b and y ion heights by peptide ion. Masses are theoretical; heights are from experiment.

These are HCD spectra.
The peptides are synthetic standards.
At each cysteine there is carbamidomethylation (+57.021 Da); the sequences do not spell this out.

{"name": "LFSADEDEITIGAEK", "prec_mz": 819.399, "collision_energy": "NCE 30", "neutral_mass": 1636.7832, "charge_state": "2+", "mz_array": [147.113, 261.160, 276.155, 347.193, 348.192, 404.214, 517.298, 618.346, 731.430, 860.472, 975.499, 1104.542, 1219.569, 1290.606, 1291.605, 1377.638], "intensity_array": [36, 81, 11, 16, 26, 77, 35, 59, 21, 23, 51, 35, 54, 32, 17, 100], "ion": ["y1", "b2", "y2", "y3", "b3", "y4", "y5", "y6", "y7", "y8", "y9", "y10", "y11", "y12", "b12", "y13"]}

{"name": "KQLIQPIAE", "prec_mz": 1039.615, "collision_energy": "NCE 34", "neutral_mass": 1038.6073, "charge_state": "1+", "mz_array": [148.060, 219.098, 257.161, 332.182, 370.245, 429.234, 483.329, 557.293, 611.388, 670.377, 708.440, 821.524, 892.561, 911.520], "intensity_array": [4, 24, 36, 8, 55, 76, 60, 22, 100, 2, 12, 21, 17, 2], "ion": ["y1", "y2", "b2", "y3", "b3", "y4", "b4", "y5", "b5", "y6", "b6", "b7", "b8", "y8"]}

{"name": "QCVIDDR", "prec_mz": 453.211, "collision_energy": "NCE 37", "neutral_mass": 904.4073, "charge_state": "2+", "mz_array": [175.119, 289.096, 290.146, 405.173, 518.257, 617.325, 777.356], "intensity_array": [56, 5, 100, 29, 34, 35, 7], "ion": ["y1", "b2", "y2", "y3", "y4", "y5", "y6"]}

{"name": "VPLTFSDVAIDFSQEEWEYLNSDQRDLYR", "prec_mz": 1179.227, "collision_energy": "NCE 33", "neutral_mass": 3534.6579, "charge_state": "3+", "mz_array": [175.119, 197.128, 310.213, 338.182, 411.260, 425.730, 451.266, 526.760, 558.329, 566.293, 583.781, 640.323, 645.361, 721.855, 760.388, 786.376, 850.453, 859.456, 879.416, 930.493, 943.937, 965.480, 1008.458, 1043.577, 1052.512, 1072.488, 1116.004, 1158.604, 1166.555, 1189.538, 1247.051, 1303.593, 1339.112, 1388.646, 1442.702, 1446.160, 1489.676, 1563.210, 1613.734, 1670.276, 1718.802], "intensity_array": [28, 92, 28, 7, 41, 37, 54, 4, 9, 8, 5, 5, 5, 12, 40, 5, 63, 10, 17, 7, 11, 2, 7, 4, 5, 8, 14, 4, 3, 100, 55, 51, 94, 55, 6, 34, 71, 51, 43, 19, 4], "ion": ["y1", "b2", "b3", "y2", "b4", "y6++", "y3", "y8++", "b5", "y4", "y9++", "y10++", "b6", "y11++", "b7", "y12++", "y6", "b8", "y13++", "b9", "y14++", "y7", "y15++", "b10", "y8", "y16++", "y17++", "b11", "y9", "y18++", "y19++", "y20++", "y21++", "y22++", "y11", "y23++", "y24++", "y25++", "y26++", "y27++", "y28++"]}

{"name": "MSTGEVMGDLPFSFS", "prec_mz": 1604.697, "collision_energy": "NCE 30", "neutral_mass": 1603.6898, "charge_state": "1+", "mz_array": [506.192, 584.271, 605.260, 697.356, 736.300, 908.349, 1021.433], "intensity_array": [22, 100, 40, 32, 13, 36, 13], "ion": ["b5", "y5", "b6", "y6", "b7", "b9", "b10"]}

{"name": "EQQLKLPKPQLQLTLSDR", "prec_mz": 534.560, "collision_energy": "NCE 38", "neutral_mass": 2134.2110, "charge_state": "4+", "mz_array": [175.119, 245.635, 258.108, 290.146, 377.178, 386.167, 490.262, 499.251, 531.819, 585.828, 591.310, 595.848, 649.875, 652.390, 698.401, 704.394, 716.420, 740.430, 832.452, 837.483, 945.536, 1170.648], "intensity_array": [67, 4, 17, 9, 97, 13, 97, 9, 3, 6, 100, 2, 3, 8, 3, 62, 2, 13, 6, 2, 3, 5], "ion": ["y1", "y4++", "b2", "y2", "y3", "b3", "y4", "b4", "b9++", "y10++", "y5", "b10++", "y11++", "b11++", "y12++", "y6", "b12++", "b6", "y7", "b7", "y8", "y10"]}

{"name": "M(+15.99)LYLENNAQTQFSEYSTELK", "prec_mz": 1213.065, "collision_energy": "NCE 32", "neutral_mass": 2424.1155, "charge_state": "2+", "mz_array": [147.113, 260.197, 261.127, 389.239, 424.190, 490.287, 537.274, 577.319, 666.317, 740.383, 780.360, 869.425, 956.457, 965.440, 1093.498, 1103.526, 1231.584, 1332.632, 1460.690, 1531.728, 1645.770, 1759.813, 1888.856], "intensity_array": [5, 15, 56, 6, 100, 13, 9, 31, 9, 22, 3, 13, 34, 7, 3, 34, 13, 37, 21, 21, 11, 17, 9], "ion": ["y1", "y2", "b2", "y3", "b3", "y4", "b4", "y5", "b5", "y6", "b6", "y7", "y8", "b8", "b9", "y9", "y10", "y11", "y12", "y13", "y14", "y15", "y16"]}

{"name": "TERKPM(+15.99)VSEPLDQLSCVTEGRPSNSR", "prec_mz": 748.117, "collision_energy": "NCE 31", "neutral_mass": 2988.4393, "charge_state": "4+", "mz_array": [175.119, 231.098, 380.195, 387.199, 387.204, 429.729, 451.726, 473.245, 488.240, 502.249, 515.294, 537.766, 551.784, 560.279, 586.292, 631.799, 639.315, 642.834, 675.315, 700.348, 716.380, 731.857, 744.362, 759.382, 764.377, 773.401, 793.374, 795.886, 820.919, 853.400, 858.450, 909.942, 944.451, 945.482, 958.468, 1022.989, 1066.505, 1074.525, 1116.040], "intensity_array": [3, 4, 1, 12, 12, 10, 2, 8, 6, 5, 7, 45, 5, 6, 11, 10, 69, 11, 56, 16, 19, 36, 22, 2, 11, 3, 2, 42, 4, 62, 4, 21, 2, 3, 100, 9, 18, 23, 3], "ion": ["y1", "b2", "b6++", "b3", "y7++", "b7++", "y8++", "b8++", "y13+++", "y9++", "b4", "b9++", "y10++", "y5", "b10++", "y11++", "y17+++", "b11++", "y12++", "b12++", "y6", "y13++", "y20+++", "b6", "b13++", "y7", "y21+++", "y14++", "b14++", "y15++", "b7", "y16++", "b16++", "b8", "y17++", "y18++", "y19++", "b9", "y20++"]}

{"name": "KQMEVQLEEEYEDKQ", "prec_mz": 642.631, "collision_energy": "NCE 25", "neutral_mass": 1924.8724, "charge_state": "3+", "mz_array": [147.076, 275.171, 341.656, 372.689, 390.198, 429.231, 493.752, 517.244, 519.241, 535.220, 558.274, 616.312, 622.795, 682.304, 744.371, 768.848, 811.347, 857.455, 940.389, 986.498, 1069.432, 1182.516, 1244.583], "intensity_array": [100, 4, 3, 7, 5, 3, 5, 4, 8, 2, 4, 10, 7, 14, 17, 17, 7, 8, 10, 5, 5, 3, 2], "ion": ["y1", "y2", "y5++", "b6++", "y3", "b7++", "b8++", "b4", "y4", "y8++", "b9++", "b5", "b10++", "y5", "b6", "b12++", "y6", "b7", "y7", "b8", "y8", "y9", "b10"]}

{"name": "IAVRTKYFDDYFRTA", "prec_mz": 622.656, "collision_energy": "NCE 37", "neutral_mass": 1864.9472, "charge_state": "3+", "mz_array": [185.128, 284.197, 347.204, 416.756, 440.298, 490.290, 494.272, 547.803, 657.336, 669.441, 772.362, 791.886, 841.420, 876.939, 887.389, 1034.458, 1197.521, 1209.626], "intensity_array": [40, 4, 15, 28, 12, 10, 47, 8, 100, 68, 88, 5, 38, 93, 87, 47, 10, 5], "ion": ["b2", "b3", "y3", "b7++", "b4", "b8++", "y4", "b9++", "y5", "b6", "y6", "y12++", "y13++", "y14++", "y7", "y8", "y9", "b10"]}

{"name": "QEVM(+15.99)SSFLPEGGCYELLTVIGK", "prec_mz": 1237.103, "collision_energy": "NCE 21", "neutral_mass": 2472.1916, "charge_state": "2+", "mz_array": [147.113, 204.134, 258.108, 317.218, 357.177, 416.287, 504.212, 517.334, 591.244, 630.419, 678.276, 743.503, 768.392, 824.934, 825.345, 872.545, 938.429, 985.501, 1059.018, 1108.552, 1164.524, 1173.074, 1195.639, 1221.546, 1252.661, 1278.567, 1309.682, 1438.725, 1535.777, 1648.861, 1730.704, 1795.930, 1843.788, 1882.962, 1956.872, 1969.994], "intensity_array": [1, 10, 2, 21, 3, 8, 5, 13, 4, 4, 4, 3, 1, 1, 11, 2, 62, 1, 4, 4, 6, 1, 1, 2, 3, 1, 8, 2, 100, 14, 2, 5, 1, 2, 3, 2], "ion": ["y1", "y2", "b2", "y3", "b3", "y4", "b4", "y5", "b5", "y6", "b6", "y7", "y14++", "y15++", "b7", "y8", "b8", "y18++", "y19++", "y20++", "b10", "y21++", "y10", "b11", "y11", "b12", "y12", "y13", "y14", "y15", "b15", "y16", "b16", "y17", "b17", "y18"]}

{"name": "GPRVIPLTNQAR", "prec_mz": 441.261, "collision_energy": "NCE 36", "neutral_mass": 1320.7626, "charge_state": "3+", "mz_array": [155.081, 175.119, 246.156, 262.171, 310.698, 311.183, 374.215, 410.251, 488.258, 506.301, 523.335, 589.305, 620.388, 702.389, 733.472, 799.442], "intensity_array": [3, 29, 14, 4, 24, 29, 16, 37, 52, 1, 86, 100, 5, 20, 17, 14], "ion": ["b2", "y1", "y2", "b5++", "b6++", "b3", "y3", "b4", "y4", "y9++", "b5", "y5", "b6", "y6", "b7", "y7"]}

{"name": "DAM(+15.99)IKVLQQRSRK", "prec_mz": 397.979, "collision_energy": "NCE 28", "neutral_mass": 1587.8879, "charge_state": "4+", "mz_array": [147.113, 187.071, 334.107, 381.575, 394.223, 401.736, 419.270, 458.278, 468.282, 481.601, 491.961, 507.812, 571.859, 628.401], "intensity_array": [35, 9, 10, 10, 11, 23, 27, 41, 100, 5, 75, 58, 23, 9], "ion": ["y1", "b2", "b3", "y9+++", "b7++", "y6++", "y10+++", "y7++", "y11+++", "b12+++", "y12+++", "y8++", "y9++", "y10++"]}